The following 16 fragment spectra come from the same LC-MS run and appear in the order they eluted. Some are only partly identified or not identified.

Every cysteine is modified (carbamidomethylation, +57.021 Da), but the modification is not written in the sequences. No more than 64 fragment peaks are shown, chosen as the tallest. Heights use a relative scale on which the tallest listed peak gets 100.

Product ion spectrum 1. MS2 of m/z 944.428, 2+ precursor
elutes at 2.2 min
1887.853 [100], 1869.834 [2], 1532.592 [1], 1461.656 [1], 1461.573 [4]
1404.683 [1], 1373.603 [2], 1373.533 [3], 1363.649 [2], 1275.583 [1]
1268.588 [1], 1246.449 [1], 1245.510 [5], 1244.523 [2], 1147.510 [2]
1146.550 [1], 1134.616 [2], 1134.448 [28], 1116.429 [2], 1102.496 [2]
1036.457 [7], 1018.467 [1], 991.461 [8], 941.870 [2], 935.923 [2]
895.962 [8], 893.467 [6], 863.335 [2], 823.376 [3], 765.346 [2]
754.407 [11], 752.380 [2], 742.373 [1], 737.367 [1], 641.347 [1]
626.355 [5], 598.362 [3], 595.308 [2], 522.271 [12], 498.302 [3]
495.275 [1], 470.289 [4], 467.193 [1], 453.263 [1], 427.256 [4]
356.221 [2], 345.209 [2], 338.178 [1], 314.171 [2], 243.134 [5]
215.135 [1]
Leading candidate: LELAAQQPSSSSS[Phospho]PSYR - moderate; else LELAAQQPSSS[Phospho]SSPSYR - very weak; else LELAAQQPSSSS[Phospho]SPSYR - very weak
Measured neutral mass: 1886.841 Da
Annotated peaks under the best match:
parent: 1887.853
y10: 1134.448
y4: 522.271
b7: 754.407
y10-H3PO4: 1036.457
b6: 626.355
b2: 243.134
b4: 427.256
y13: 1461.573
y12-NH3: 1373.533
b5: 498.302
y15 2+: 823.376
a6: 598.362
y10-H2O: 1116.429
y7-H3PO4: 765.346
y7: 863.335
internal ELA: 314.171
b3: 356.221
parent-NH3 2+: 935.923
y13-H3PO4: 1363.649
y2: 338.178
a2: 215.135
b13-H3PO4: 1268.588

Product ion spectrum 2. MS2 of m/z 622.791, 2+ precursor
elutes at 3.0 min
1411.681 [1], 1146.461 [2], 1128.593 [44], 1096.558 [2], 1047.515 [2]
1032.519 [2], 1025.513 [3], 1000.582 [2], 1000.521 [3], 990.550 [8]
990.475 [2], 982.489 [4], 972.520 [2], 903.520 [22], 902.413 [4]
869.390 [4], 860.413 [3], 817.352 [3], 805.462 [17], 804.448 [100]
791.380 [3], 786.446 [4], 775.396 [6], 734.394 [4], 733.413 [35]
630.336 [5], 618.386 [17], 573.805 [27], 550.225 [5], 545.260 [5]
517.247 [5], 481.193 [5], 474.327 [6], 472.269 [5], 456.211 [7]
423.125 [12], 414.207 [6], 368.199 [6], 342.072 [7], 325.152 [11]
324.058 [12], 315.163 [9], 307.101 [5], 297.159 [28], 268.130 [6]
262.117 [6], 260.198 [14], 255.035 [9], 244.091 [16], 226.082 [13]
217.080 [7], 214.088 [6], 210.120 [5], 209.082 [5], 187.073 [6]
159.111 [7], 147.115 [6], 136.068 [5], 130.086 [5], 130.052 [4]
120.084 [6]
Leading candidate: SS[Phospho]SVADGSTLLK - weak; else S[Phospho]SSVADGSTLLK - weak
Measured neutral mass: 1243.567 Da
Annotated peaks under the best match:
y8: 804.448
y7: 733.413
parent-H3PO4 2+: 573.805
y9: 903.520
y6: 618.386
b3-H3PO4: 244.091
y2: 260.198
b3-H2O: 324.058
b4-H2O: 423.125
b2: 255.035
y10: 990.550
b3: 342.072
y1: 147.115
internal AD: 187.073
b5-H3PO4: 414.207
y4: 474.327
y1-NH3: 130.086
y8-H2O: 786.446

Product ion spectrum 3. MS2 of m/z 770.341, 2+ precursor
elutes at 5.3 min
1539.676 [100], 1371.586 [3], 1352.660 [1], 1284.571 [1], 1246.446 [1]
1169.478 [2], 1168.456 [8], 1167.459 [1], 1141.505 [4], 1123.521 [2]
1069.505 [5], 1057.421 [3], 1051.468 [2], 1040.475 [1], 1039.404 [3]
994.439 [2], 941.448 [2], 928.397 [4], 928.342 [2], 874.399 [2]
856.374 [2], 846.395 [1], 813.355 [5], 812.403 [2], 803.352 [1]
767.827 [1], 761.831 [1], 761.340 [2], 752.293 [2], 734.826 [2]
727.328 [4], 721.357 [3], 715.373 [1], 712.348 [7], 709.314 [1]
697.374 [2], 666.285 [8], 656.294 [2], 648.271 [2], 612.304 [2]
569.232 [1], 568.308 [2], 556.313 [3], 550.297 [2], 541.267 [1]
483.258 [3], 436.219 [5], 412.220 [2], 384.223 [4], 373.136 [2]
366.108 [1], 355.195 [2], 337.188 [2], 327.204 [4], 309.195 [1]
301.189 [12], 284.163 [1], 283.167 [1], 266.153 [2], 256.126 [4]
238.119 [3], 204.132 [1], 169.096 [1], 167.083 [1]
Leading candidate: APSVQEDFPST[Phospho]PGK - moderate; else APSVQEDFPS[Phospho]TPGK - very weak
Measured neutral mass: 1538.667 Da
Annotated peaks under the best match:
parent: 1539.676
y3: 301.189
y10-NH3: 1168.456
y6: 666.285
y7: 813.355
b3: 256.126
b11-H3PO4: 1141.505
b7: 727.328
y4-H3PO4: 384.223
a4: 327.204
y8: 928.397
y9: 1057.421
y12: 1371.586
b3-H2O: 238.119
b5: 483.258
y9-H2O: 1039.404
parent-H3PO4 2+: 721.357
b8: 874.399
b4-H2O: 337.188
y13 2+: 734.826
b8-H2O: 856.374
internal PSVQ: 412.220
b4: 355.195
internal PSVQED: 656.294
y6-H2O: 648.271
y6-H3PO4: 568.308
parent-H2O 2+: 761.340
internal QED: 373.136
b6: 612.304
y10-H2O: 1167.459
internal PST[Phospho]: 366.108
b7-H2O: 709.314
y5: 569.232
b2: 169.096
parent-NH3 2+: 761.831
y7-H3PO4: 715.373
y11: 1284.571
internal PSVQE: 541.267
y3-NH3: 284.163
y2: 204.132
b10-H2O: 1040.475
a8: 846.395

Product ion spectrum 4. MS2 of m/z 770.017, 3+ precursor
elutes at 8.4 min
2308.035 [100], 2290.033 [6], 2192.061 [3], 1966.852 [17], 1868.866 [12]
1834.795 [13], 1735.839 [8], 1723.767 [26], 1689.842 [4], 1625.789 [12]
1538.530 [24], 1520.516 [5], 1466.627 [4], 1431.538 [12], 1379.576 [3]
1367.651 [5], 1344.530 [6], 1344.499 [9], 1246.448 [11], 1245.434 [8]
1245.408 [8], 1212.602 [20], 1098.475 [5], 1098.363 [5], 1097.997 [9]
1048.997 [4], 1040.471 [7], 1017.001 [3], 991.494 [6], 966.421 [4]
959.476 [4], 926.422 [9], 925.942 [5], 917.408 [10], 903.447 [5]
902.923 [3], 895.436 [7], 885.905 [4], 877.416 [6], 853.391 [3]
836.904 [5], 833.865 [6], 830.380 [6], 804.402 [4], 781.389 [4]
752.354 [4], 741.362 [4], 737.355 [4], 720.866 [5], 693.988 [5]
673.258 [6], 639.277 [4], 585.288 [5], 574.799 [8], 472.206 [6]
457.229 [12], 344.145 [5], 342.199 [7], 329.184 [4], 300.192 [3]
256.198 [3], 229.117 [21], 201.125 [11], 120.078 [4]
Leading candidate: IDIDQGSLSS[Phospho]PRGPSQNM[Oxidation]GPR - moderate; else IDIDQGSLSSPRGPS[Phospho]QNM[Oxidation]GPR - very weak; else IDIDQGSLS[Phospho]SPRGPSQNM[Oxidation]GPR - very weak
Measured neutral mass: 2307.029 Da
Annotated peaks under the best match:
parent: 2308.035
y16: 1723.767
b2: 229.117
y11: 1212.602
y18: 1966.852
y17-NH3: 1834.795
y16-H3PO4: 1625.789
b4: 457.229
y18-H3PO4: 1868.866
a2: 201.125
y17-H2O 2+: 917.408
y20 2+: 1097.997
y17 2+: 926.422
y19 2+: 1040.471
b3: 342.199
y9-CH4SO: 895.436
y19-H3PO4 2+: 991.494
y17-H3PO4 2+: 877.416
internal DIDQ: 472.206
y15 2+: 833.865
b5: 585.288
internal DID: 344.145
y19 3+: 693.988
y20-H3PO4 2+: 1048.997
y13: 1466.627
parent-H3PO4 3+: 737.355
y14-H3PO4 2+: 741.362
b14 2+: 752.354
y16-H2O 2+: 853.391
y12: 1379.576

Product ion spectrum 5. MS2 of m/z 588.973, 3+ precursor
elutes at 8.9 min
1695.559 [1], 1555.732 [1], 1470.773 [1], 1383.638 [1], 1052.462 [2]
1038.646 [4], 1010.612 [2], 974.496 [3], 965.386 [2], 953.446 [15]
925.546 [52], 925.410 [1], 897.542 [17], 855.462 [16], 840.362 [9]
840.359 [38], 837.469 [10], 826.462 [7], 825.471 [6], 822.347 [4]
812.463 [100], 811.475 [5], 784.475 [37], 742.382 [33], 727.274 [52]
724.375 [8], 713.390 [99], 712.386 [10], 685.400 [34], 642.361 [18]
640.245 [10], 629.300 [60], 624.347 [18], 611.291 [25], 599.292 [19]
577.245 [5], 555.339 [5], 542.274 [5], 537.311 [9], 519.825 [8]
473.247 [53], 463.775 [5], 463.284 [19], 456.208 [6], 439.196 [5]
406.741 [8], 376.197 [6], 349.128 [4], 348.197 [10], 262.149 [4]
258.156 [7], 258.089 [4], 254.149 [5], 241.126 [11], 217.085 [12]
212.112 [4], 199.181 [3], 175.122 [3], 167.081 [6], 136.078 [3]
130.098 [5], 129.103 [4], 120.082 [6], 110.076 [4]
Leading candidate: TRPVTSAVLLSS[Phospho]PNSR - very strong
Theoretical neutral mass: 1763.8931 Da; Intensity explained: 70%; Measured neutral mass: 1763.897 Da
Annotated peaks:
b8: 812.463
b7: 713.390
y6-H3PO4: 629.300
y4: 473.247
y6: 727.274
b9: 925.546
a7: 685.400
y7-H3PO4: 742.382
b9 2+: 463.284
b6-H2O: 624.347
b6: 642.361
y8-H3PO4: 855.462
y8: 953.446
b2-NH3: 241.126
b7-H2O 2+: 348.197
y5: 640.245
y7: 840.362
b5-H2O: 537.311
b8 2+: 406.741
b10 2+: 519.825
b2: 258.156
y3: 376.197
y5-H3PO4: 542.274
b10: 1038.646
y7-H2O: 822.347
y2: 262.149
y1: 175.122

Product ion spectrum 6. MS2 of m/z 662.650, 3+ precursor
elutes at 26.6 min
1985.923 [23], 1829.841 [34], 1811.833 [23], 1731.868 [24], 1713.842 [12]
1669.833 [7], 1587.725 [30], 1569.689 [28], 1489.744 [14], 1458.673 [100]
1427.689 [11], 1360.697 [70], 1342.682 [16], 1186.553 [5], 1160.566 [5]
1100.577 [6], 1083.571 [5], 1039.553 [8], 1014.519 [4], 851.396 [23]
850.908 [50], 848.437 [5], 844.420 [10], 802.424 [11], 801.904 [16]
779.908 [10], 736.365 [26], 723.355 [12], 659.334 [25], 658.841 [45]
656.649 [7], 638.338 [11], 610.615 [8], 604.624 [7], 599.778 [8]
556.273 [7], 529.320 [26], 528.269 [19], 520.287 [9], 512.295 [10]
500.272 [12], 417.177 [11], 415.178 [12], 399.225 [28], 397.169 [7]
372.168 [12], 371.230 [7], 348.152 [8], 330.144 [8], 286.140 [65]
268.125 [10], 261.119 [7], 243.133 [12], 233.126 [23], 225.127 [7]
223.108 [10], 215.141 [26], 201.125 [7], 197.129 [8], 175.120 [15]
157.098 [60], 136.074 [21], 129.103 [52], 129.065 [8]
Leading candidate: GVEIEPYSSLNTS[Phospho]PTRR - moderate; else GVEIEPYSS[Phospho]LNTSPTRR - very weak; else GVEIEPYSSLNT[Phospho]SPTRR - very weak
Measured neutral mass: 1984.928 Da
Annotated peaks under the best match:
y12: 1458.673
y12-H3PO4: 1360.697
b3: 286.140
b2: 157.098
a2: 129.103
y14 2+: 850.908
y15: 1829.841
y13: 1587.725
b4: 399.225
y4: 529.320
internal EI-CO: 215.141
y15-H3PO4: 1731.868
b16: 1811.833
imm. Y: 136.074
b5: 528.269
y1: 175.120
y13-H3PO4: 1489.744
a5: 500.272
b16-H3PO4: 1713.842
internal EI: 243.133
y4-NH3: 512.295
y10 2+: 599.778
parent-H2O 3+: 656.649
internal SL: 201.125
internal EI-H2O: 225.127
a4: 371.230
y9 2+: 556.273
y10-H3PO4: 1100.577

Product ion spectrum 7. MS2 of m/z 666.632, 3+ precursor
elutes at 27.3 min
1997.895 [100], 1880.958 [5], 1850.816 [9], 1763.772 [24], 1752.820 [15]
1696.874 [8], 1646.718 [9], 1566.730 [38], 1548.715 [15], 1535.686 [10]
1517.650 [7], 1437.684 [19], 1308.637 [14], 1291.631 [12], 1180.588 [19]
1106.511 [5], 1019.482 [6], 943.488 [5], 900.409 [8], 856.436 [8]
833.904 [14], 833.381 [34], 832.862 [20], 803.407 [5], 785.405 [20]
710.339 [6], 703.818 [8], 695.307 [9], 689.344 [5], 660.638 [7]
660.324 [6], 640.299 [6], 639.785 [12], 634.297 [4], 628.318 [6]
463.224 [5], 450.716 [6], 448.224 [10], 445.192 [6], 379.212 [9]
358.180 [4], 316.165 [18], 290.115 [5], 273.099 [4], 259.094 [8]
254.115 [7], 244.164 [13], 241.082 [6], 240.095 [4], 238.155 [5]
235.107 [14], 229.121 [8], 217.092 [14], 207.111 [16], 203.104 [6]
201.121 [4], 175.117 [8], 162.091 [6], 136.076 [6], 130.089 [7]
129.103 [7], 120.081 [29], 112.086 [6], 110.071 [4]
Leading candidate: FSVEEQGSYAPTRS[Phospho]FGR - moderate; else FSVEEQGSYAPT[Phospho]RSFGR - very weak
Measured neutral mass: 1996.874 Da
Annotated peaks under the best match:
parent: 1997.895
y14-H3PO4: 1566.730
imm. F: 120.081
y15: 1763.772
y14 2+: 832.862
y13-H3PO4: 1437.684
y11-H3PO4: 1180.588
b3-H2O: 316.165
a2: 207.111
y16-H3PO4: 1752.820
b2: 235.107
y12-H3PO4: 1308.637
y11 2+: 639.785
y4-H3PO4: 448.224
y13: 1535.686
y12-NH3 2+: 695.307
y3: 379.212
y14-H2O: 1646.718
y16: 1850.816
y7: 900.409
internal VE: 229.121
y12 2+: 703.818
y1: 175.117
internal EE: 259.094
parent-H2O 3+: 660.638
y13-H2O: 1517.650
imm. Y: 136.076
internal EE-H2O: 241.082
imm. R-NH3: 112.086
internal SVEE: 445.192
y7 2+: 450.716
b4: 463.224

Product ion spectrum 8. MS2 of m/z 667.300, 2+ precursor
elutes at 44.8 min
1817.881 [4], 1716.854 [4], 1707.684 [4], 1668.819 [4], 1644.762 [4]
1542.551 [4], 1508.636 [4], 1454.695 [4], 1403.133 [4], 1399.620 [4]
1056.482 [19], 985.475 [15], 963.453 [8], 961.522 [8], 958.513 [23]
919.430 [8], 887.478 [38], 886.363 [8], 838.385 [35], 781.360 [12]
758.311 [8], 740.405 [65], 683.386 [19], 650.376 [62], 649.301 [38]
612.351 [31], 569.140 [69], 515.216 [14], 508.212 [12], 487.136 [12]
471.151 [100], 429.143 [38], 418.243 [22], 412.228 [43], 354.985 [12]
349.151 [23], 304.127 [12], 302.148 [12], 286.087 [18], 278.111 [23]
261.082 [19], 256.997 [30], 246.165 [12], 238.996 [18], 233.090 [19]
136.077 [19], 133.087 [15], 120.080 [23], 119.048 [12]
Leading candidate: YNAFGASLPS[Phospho]AR - strong
Theoretical neutral mass: 1332.5864 Da; Intensity explained: 37%; Measured neutral mass: 1332.585 Da
Annotated peaks:
y8-H3PO4: 740.405
y4-H3PO4: 412.228
y9-H3PO4: 887.478
y8: 838.385
y6-H3PO4: 612.351
y10-H3PO4: 958.513
imm. F: 120.080
b2: 278.111
b3: 349.151
y10: 1056.482
imm. Y: 136.077
y7-H3PO4: 683.386
y7: 781.360

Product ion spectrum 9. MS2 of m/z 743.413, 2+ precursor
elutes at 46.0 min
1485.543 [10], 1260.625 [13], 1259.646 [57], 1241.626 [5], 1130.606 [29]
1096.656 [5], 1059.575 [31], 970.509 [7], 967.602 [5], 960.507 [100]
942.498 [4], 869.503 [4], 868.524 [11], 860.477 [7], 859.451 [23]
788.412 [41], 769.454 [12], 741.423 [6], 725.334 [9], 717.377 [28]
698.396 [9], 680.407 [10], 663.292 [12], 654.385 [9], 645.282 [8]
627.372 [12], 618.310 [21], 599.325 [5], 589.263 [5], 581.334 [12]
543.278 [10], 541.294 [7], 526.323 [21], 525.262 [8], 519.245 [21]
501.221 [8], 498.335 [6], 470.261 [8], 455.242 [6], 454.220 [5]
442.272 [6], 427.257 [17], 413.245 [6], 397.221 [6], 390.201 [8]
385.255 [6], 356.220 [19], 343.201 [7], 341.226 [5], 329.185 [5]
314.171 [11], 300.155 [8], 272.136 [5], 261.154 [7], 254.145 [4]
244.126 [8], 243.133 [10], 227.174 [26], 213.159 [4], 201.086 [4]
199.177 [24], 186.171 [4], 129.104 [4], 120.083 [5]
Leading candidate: LIEAVTAAVVEENK - very strong
Theoretical neutral mass: 1484.8086 Da; Intensity explained: 72%; Measured neutral mass: 1484.811 Da
Annotated peaks:
y9: 960.507
y12: 1259.646
y7: 788.412
y10: 1059.575
y11: 1130.606
y6: 717.377
b2: 227.174
a2: 199.177
y8: 859.451
y5: 618.310
y4: 519.245
b5: 526.323
b3: 356.220
b4: 427.257
b6: 627.372
b8: 769.454
b9: 868.524
internal IEA: 314.171
internal IE: 243.133
b7-H2O: 680.407
b7: 698.396
y2-NH3: 244.126
y3: 390.201
y4-H2O: 501.221
internal EAV: 300.155
y2: 261.154
y12-H2O: 1241.626
y1-H2O: 129.104
y9-H2O: 942.498
internal EA: 201.086

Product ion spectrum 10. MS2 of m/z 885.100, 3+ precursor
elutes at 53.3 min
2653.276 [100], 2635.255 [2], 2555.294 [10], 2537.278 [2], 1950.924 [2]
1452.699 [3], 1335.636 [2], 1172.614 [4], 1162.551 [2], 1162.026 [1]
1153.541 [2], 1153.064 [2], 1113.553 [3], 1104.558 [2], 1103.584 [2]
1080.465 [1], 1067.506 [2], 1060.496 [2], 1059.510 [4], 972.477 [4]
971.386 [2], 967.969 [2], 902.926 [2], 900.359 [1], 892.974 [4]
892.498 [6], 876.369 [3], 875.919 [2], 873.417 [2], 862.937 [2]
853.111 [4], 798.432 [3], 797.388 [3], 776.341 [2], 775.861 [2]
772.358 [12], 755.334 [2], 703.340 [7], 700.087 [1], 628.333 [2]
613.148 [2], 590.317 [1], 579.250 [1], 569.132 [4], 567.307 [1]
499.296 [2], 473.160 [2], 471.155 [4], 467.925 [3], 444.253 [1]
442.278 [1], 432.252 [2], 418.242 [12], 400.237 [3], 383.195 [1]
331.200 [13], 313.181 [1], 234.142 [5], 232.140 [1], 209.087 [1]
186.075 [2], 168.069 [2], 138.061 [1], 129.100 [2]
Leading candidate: RSSLGSDS[Phospho]PLRQADISALESATPSK - strong
Theoretical neutral mass: 2652.2756 Da; Intensity explained: 25%; Measured neutral mass: 2652.278 Da
Annotated peaks:
y3: 331.200
b8-H3PO4: 772.358
b7: 703.340
y17 2+: 892.498
y2: 234.142
b14-H3PO4: 1452.699
y11: 1103.584
b14 2+: 775.861
b22-NH3 2+: 1153.541
y4: 432.252
b17-NH3 2+: 902.926
y18: 1950.924
b16 2+: 875.919
b22-H2O 2+: 1153.064
b18 2+: 967.969
b20-NH3 2+: 1067.506
b10: 1080.465
b4: 444.253
y6: 590.317

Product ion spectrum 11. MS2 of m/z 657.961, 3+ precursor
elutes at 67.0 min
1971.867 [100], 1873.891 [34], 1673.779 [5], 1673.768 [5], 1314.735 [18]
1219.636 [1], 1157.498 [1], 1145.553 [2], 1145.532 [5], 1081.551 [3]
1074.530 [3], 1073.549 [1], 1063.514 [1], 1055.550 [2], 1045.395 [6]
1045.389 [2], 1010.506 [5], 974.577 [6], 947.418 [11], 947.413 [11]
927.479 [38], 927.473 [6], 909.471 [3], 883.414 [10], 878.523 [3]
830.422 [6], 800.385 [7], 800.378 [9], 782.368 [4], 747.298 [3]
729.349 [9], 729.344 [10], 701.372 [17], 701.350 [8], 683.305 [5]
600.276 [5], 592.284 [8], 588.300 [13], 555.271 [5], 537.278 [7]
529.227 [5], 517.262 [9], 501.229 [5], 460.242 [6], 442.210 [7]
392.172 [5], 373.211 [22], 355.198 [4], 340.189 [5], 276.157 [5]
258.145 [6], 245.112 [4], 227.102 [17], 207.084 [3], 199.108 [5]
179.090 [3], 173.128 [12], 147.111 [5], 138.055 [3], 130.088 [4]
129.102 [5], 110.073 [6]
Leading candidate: TVS[Phospho]HGQHAM[Oxidation]PELAGSPEK - moderate; else T[Phospho]VSHGQHAM[Oxidation]PELAGSPEK - very weak
Measured neutral mass: 1970.861 Da
Annotated peaks under the best match:
parent: 1971.867
y9: 927.479
y3: 373.211
y7: 701.372
y6: 588.300
a2: 173.128
b9-H3PO4: 947.413
b7-H3PO4: 729.344
y5: 517.262
b8-H3PO4: 800.378
b6-H3PO4: 592.284
y2-H2O: 258.145
b9: 1045.395
y8: 830.422
imm. H: 110.073
y4: 460.242
internal PEL: 340.189
y16-H3PO4: 1673.768
y1-H2O: 129.102
y2: 276.157
y1: 147.111
y3-H2O: 355.198
y1-NH3: 130.088
y10: 1074.530
y11-CH4SO: 1081.551
y9-H2O: 909.471
y11: 1145.553

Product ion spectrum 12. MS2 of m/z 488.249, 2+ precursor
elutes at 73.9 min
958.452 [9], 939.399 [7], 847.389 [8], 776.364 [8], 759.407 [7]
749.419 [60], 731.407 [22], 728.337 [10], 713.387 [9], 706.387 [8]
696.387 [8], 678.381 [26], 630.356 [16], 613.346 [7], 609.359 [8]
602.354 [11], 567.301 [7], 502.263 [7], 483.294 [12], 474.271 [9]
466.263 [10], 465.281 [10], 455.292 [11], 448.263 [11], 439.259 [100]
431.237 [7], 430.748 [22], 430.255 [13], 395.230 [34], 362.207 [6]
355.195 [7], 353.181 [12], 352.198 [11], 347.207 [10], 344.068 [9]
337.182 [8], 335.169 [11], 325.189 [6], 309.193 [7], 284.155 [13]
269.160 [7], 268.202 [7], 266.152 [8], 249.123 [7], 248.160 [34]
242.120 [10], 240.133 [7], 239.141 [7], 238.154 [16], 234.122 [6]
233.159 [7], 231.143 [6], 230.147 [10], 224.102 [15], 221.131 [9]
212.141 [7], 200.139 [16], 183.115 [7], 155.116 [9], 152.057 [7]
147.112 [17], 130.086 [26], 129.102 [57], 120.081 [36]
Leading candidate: KAS[Phospho]TIFTK - strong
Theoretical neutral mass: 974.4838 Da; Intensity explained: 58%; Measured neutral mass: 974.483 Da
Annotated peaks:
parent-H3PO4 2+: 439.259
y7-H3PO4: 749.419
y1-H2O: 129.102
imm. F: 120.081
y2: 248.160
y3: 395.230
y1-NH3: 130.086
y6-H3PO4: 678.381
b7-H3PO4: 731.407
y1: 147.112
b6-H3PO4: 630.356
b2: 200.139
b5-H3PO4: 483.294
b6: 728.337
y2-H2O: 230.147
y6: 776.364
y5: 609.359
y7: 847.389
internal FT: 249.123
b2-NH3: 183.115
b3-H3PO4: 269.160
internal TIF: 362.207

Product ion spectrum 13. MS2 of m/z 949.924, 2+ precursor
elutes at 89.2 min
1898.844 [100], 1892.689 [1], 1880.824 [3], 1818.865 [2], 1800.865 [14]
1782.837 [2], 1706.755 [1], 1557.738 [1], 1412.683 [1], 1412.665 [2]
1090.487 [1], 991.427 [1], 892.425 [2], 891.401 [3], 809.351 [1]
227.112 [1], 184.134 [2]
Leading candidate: SRPSGGFSDQAPRS[Phospho]PVSS - strong
Theoretical neutral mass: 1897.8320 Da; Intensity explained: 81%; Measured neutral mass: 1897.833 Da
Annotated peaks:
parent: 1898.844
b9: 891.401
b14-H3PO4: 1412.665
b11: 1090.487
y7: 809.351
y9-NH3: 991.427
b2-NH3: 227.112
b16: 1706.755
y16-H3PO4: 1557.738

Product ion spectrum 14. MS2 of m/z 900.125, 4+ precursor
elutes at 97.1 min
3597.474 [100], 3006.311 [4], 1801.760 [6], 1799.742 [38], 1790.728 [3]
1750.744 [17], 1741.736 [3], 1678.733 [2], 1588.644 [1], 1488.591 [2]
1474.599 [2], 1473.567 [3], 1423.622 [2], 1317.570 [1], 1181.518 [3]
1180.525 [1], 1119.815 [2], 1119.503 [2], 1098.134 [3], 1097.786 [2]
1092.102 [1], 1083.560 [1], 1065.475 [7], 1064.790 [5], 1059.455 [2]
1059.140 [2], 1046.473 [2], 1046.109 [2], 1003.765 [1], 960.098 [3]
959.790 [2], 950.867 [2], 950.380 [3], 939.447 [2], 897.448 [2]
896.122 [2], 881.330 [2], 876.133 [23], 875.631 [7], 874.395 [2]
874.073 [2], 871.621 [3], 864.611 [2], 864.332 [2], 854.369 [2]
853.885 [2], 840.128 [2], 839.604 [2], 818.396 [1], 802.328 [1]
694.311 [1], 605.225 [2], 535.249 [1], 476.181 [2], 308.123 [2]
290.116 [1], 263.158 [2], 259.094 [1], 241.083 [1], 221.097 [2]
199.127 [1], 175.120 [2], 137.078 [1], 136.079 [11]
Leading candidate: SGYGEEEESGYREPKPTYNEEES[Phospho]EESGHRR - weak; else SGYGEEEESGYREPKPT[Phospho]YNEEESEESGHRR - very weak; else SGYGEEEESGYREPKPTYNEEESEES[Phospho]GHRR - very weak
Measured neutral mass: 3596.471 Da
Annotated peaks under the best match:
imm. Y: 136.079
parent-H3PO4 4+: 875.631
y15-H3PO4: 1801.760
y25-H3PO4: 3006.311
b13: 1473.567
y15 2+: 950.380
b22 3+: 854.369
b6-H2O: 605.225
b5-H2O: 476.181
y8-H3PO4: 939.447
b3: 308.123
y23 2+: 1423.622
y1: 175.120
y4 2+: 263.158
b8: 881.330
y13-H3PO4 2+: 802.328
b3-H2O: 290.116

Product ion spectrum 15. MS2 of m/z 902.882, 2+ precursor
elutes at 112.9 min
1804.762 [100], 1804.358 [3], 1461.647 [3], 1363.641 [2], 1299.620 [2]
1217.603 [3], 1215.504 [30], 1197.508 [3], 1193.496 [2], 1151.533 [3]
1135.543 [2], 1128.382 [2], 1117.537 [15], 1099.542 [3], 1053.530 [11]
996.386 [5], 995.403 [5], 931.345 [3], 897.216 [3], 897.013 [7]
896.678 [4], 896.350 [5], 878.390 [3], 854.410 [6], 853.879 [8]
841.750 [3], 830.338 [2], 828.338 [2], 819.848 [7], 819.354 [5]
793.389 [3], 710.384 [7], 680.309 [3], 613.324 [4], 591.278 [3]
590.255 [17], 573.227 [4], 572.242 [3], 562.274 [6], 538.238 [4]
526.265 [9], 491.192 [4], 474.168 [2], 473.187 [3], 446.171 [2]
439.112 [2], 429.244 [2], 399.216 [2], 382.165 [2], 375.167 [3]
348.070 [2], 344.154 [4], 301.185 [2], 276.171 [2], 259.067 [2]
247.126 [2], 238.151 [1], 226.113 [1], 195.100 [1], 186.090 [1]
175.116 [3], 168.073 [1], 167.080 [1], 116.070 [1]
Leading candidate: SGAQM[Oxidation]VPSAS[Phospho]IAASM[Oxidation]ER - moderate; else SGAQM[Oxidation]VPS[Phospho]ASIAASM[Oxidation]ER - very weak
Measured neutral mass: 1803.749 Da
Annotated peaks under the best match:
parent: 1804.762
y11: 1215.504
b6: 590.255
y11-H3PO4: 1117.537
b6-CH4SO: 526.265
parent-H3PO4 2+: 853.879
b5: 491.192
b4: 344.154
y4: 538.238
b6-NH3: 573.227
b6-H2O: 572.242
y11-H2O: 1197.508
internal QM[Oxidation]V: 375.167
b5-H2O: 473.187
y6: 680.309
y7: 793.389
y1: 175.116
b5-NH3: 474.168
y13-H3PO4: 1363.641

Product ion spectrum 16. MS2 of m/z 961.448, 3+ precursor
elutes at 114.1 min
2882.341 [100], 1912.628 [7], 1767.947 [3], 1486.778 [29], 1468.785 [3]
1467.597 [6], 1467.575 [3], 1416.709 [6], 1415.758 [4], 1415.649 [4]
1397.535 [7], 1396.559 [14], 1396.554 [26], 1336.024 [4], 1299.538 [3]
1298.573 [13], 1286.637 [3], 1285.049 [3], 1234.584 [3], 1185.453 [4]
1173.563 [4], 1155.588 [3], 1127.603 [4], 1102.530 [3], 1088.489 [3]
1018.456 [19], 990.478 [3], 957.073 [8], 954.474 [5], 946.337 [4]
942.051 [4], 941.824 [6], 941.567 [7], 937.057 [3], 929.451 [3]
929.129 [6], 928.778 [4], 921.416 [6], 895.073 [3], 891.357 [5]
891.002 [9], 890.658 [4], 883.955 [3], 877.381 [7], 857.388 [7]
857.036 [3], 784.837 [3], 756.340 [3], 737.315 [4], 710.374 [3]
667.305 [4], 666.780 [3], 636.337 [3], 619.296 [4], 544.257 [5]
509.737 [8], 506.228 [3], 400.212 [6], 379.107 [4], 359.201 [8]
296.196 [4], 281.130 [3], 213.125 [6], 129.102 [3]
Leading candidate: ISLPSSKPTSQSTTAPNS[Phospho]PPSSGSM[Oxidation]PSR - strong
Theoretical neutral mass: 2881.3165 Da; Intensity explained: 55%; Measured neutral mass: 2881.322 Da
Annotated peaks:
parent: 2882.341
b15: 1486.778
y13: 1396.554
y10: 1018.456
y13-H3PO4: 1298.573
y3: 359.201
y10 2+: 509.737
y14: 1467.597
y9: 921.416
b3-H2O: 296.196
b14: 1415.758
parent-H3PO4 3+: 928.778
y7: 737.315
y11: 1185.453
b15-H2O: 1468.785
y15 2+: 784.837
y25 2+: 1285.049
b18-H3PO4 2+: 883.955

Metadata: Experimental condition: organism: Physcomitrella patens. Protein cleavage by trypsin. Instrument used: TripleTOF 5600.